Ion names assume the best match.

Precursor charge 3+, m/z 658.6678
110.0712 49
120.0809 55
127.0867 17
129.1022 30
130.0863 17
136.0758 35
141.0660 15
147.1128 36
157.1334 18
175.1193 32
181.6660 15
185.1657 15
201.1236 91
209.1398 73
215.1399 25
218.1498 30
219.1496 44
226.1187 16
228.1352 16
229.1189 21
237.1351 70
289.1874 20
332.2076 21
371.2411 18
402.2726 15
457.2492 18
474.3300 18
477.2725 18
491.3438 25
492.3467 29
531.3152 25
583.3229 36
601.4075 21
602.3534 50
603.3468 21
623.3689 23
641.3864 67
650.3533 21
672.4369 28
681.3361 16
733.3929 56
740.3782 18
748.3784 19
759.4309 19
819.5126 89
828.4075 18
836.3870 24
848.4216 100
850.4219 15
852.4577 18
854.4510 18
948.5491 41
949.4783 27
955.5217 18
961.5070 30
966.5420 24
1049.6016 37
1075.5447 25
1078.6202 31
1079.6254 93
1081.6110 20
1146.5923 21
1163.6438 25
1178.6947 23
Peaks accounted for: 129.1022 y(1)-H2O, 130.0863 y(1)-NH3, 147.1128 y(1), 201.1236 y(2)-NH3, 218.1498 y(2), 228.1352 internal GGL, 289.1874 y(3), 402.2726 y(4), 531.3152 y(5), 602.3534 y(6), 733.3929 y(7), 828.4075 b(9), 848.4216 y(8), 961.5070 y(9), 1075.5447 y(10), 1146.5923 y(11)
Ranking:
1. ADLTGGLAEANLDMAELAAK (99%)
Modifications: none | Formula: C83H140N22O31S | Monoisotopic mass: 1972.9776 Da | Precursor error: +2.0 ppm | Intensity explained: 29% | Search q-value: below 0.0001 | From protein: Probable fatty acid synthase Fas (Fatty acid synthetase) (fas, P95029) | Location: 2372-2391 | Organism: Mycobacterium tuberculosis | Residues whose order the peaks leave open: A1-E9

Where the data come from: Organism(s): Mycobacterium tuberculosis H37Rv. Digestion of the proteins employed trypsin. The mass spectrometer used for acquisition was Orbitrap Eclipse.